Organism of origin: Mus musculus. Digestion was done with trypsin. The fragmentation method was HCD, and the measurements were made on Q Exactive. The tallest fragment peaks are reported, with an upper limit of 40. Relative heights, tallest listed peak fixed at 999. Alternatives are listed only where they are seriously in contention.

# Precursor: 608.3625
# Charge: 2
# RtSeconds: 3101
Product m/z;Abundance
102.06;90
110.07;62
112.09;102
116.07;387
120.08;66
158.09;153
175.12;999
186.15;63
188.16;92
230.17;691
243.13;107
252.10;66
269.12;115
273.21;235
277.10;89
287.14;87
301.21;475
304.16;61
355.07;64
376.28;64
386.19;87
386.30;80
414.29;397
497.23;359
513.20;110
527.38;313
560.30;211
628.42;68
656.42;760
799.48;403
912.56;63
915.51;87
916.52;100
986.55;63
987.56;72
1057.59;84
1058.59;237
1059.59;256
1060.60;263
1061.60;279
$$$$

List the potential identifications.
(tmt)-ALLEE(me)IER
Match probability: 90%

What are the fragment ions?
- immonium E, 102.06
- immonium R-NH3, 112.09
- y1-NH3, 158.09
- y1, 175.12
- whole tag, 230.17
- internal-LE, 243.13
- a1, 273.21
- y2-NH3, 287.14
- b1, 301.21
- y2, 304.16
- internal-LEE(me), 386.19
- a2, 386.30
- b2, 414.29
- b3, 527.38
- y4, 560.30
- a4, 628.42
- b4, 656.42
- b5, 799.48
- b6, 912.56
- y7, 915.51
- y7 M+1, 916.52

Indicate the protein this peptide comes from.
Plectin (Plec, Q9QXS1), residues 1398 to 1405 (not unique: other genes encoding it, 1).